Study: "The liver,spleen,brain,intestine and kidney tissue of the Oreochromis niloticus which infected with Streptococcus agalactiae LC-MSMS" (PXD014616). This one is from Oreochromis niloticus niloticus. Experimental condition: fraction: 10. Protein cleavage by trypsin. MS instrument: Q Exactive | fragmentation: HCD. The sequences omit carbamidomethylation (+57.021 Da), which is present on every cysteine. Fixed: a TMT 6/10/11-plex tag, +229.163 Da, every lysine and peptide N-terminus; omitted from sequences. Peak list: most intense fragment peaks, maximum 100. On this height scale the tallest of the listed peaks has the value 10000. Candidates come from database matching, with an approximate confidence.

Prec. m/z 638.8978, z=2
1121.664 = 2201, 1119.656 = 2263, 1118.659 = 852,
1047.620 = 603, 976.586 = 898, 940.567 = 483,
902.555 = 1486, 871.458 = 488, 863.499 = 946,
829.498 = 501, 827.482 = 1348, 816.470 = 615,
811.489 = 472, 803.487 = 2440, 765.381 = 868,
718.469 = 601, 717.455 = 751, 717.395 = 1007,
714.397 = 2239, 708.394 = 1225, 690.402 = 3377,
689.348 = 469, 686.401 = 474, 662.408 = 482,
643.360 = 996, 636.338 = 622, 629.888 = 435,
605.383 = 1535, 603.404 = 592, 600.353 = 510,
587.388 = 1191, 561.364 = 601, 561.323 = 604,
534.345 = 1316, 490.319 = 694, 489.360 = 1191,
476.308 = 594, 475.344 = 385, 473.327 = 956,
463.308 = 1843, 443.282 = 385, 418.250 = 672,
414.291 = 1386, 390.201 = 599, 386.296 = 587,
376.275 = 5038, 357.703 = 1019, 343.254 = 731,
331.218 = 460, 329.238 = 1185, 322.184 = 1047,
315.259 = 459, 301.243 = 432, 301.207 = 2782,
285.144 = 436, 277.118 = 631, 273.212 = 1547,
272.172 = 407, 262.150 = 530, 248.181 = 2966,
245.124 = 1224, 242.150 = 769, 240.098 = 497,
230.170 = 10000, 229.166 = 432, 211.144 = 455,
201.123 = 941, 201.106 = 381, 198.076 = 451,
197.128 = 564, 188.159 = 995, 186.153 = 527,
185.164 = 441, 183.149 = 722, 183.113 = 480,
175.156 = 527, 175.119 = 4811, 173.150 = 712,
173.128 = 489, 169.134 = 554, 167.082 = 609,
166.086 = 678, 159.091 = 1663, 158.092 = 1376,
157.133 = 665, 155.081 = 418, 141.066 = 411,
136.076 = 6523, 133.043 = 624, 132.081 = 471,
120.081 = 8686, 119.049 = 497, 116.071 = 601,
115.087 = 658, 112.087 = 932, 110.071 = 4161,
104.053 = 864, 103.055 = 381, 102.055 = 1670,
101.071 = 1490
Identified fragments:
y1 +R 175.119
y2 +S 262.150
y5 +IVL 587.388
y7 +FE 863.499
y8 +I 976.586
b1 +A 301.207
b2 +I 414.291
b3 +F 561.364
b4 +E 690.402
b5 +I 803.487
b6 +V 902.555
y1-17 158.092
y2-17 245.124
a1 273.212
a2 386.296
a4 662.408
parent-18^2 629.888
internal IFE 390.201
Imm-E 102.055
Imm-R-17 112.087
Imm-F 120.081
intact tag 230.170
Match: AIFEIVLSR, 99%
Mods: only the fixed ones
Formula: C57[13C]4H102N13[15N]O15
Calculated monoisotopic mass: 1275.7754 Da
Precursor mass error: +4.4 ppm
Matched intensity: 39%
Bonds covered: 8 of 8
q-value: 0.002
From protein: U5 small nuclear ribonucleoprotein 200 kDa helicase (SNRNP200, I3JX75)
Position in protein: 1092-1100
Neutral mass: 1275.781 Da
Residues whose order the peaks leave open: none